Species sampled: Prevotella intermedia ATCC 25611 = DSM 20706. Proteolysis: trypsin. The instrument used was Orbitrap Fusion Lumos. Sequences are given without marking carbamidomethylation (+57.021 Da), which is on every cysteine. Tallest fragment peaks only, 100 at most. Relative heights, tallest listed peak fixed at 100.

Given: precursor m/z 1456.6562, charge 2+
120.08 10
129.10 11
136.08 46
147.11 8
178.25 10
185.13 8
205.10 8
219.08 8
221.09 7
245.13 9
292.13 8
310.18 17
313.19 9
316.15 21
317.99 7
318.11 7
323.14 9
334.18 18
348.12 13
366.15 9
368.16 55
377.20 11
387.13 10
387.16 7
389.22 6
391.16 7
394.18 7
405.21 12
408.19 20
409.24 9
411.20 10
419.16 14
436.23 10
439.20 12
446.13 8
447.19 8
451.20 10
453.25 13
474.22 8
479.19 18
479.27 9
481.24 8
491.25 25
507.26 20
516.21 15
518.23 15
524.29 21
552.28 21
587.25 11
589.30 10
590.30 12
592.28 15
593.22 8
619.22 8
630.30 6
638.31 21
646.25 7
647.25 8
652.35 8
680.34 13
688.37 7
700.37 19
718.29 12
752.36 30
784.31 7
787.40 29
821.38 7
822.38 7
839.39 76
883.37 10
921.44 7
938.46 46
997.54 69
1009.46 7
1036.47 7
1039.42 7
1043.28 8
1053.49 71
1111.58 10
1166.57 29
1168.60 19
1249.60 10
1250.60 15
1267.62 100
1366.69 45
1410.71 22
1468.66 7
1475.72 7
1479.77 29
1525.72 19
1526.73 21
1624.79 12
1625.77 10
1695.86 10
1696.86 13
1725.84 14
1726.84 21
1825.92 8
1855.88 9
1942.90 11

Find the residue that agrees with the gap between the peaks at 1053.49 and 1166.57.
Peak-to-peak difference 113.08; matches leucine or isoleucine (L/I), residue mass 113.08.

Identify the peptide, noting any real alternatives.
VTDMASMFSSCSELVTLDVSNFNTEK
P(correct): 99%

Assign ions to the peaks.
120.08: imm. F
129.10: y1-H2O
147.11: y1
219.08: internal SM
316.15: b3
318.11: internal DMA
348.12: internal TDM
366.15: internal SMF
377.20: y3
419.16: internal TDMA
447.19: b4
474.22: y4-NH3
491.25: y4
518.23: b5
587.25: b6-H2O
638.31: y5
718.29: b7-H2O
752.36: y6
821.38: y7-H2O
822.38: y7-H2O isotope
839.39: y7
883.37: b8
921.44: y8-NH3
938.46: y8
1036.47: y9-NH3
1039.42: b10-H2O
1053.49: y9
1166.57: y10
1249.60: y11-H2O
1250.60: y11-NH3
1267.62: y11
1366.69: y12
1479.77: y13
1855.88: y16
1942.90: y17

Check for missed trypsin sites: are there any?
None present.

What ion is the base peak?
m/z 1267.62 is identified as y11, representing the last 11 residues (TLDVSNFNTEK), charge 1+.

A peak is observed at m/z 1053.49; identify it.
Peak m/z 1053.49 -> y9: the last 9 residues (DVSNFNTEK), charge 1+.

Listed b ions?
b3, b4, b5 and b8.